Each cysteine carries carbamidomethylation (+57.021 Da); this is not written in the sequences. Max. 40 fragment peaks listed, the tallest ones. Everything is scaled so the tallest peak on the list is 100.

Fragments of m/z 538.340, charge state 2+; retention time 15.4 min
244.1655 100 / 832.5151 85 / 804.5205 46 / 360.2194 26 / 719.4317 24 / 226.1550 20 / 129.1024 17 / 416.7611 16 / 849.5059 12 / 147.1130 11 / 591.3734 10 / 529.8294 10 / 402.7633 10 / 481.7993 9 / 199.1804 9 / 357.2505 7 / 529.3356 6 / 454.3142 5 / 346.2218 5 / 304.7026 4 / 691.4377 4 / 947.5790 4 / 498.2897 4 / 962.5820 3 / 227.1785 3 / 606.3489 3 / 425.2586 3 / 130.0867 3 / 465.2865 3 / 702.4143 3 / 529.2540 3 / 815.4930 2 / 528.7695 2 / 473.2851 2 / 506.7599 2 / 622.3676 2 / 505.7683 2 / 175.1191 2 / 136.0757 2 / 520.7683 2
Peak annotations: 147.1130 -> y1, 244.1655 -> y2, 357.2505 -> y3, 622.3676 -> y5, 849.5059 -> y7, 425.2586 -> y7(2+), 962.5820 -> y8, 481.7993 -> y8(2+), 227.1785 -> b2, 454.3142 -> b4, 591.3734 -> b5, 719.4317 -> b6, 360.2194 -> b6(2+), 832.5151 -> b7, 416.7611 -> b7(2+), 465.2865 -> b8(2+), 129.1024 -> y1-H2O, 130.0867 -> y1-NH3, 226.1550 -> y2-H2O, 473.2851 -> y8-NH3(2+), 815.4930 -> b7-NH3, 199.1804 -> a2, 691.4377 -> a6, 804.5205 -> a7, 529.3356 -> prec-H2O(2+), 529.8294 -> prec-NH3(2+)
Candidate: ILARHQLPK (0.99)
Modified residues: none
Theoretical neutral mass: 1074.6662 Da
Share of listed intensity explained: 90%
Measured neutral mass: 1074.665 Da
Stretches of unproven order: A3-R4

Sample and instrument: Sample details: run type: standard. Frag. method: HCD. These are synthetic peptides, not a digest.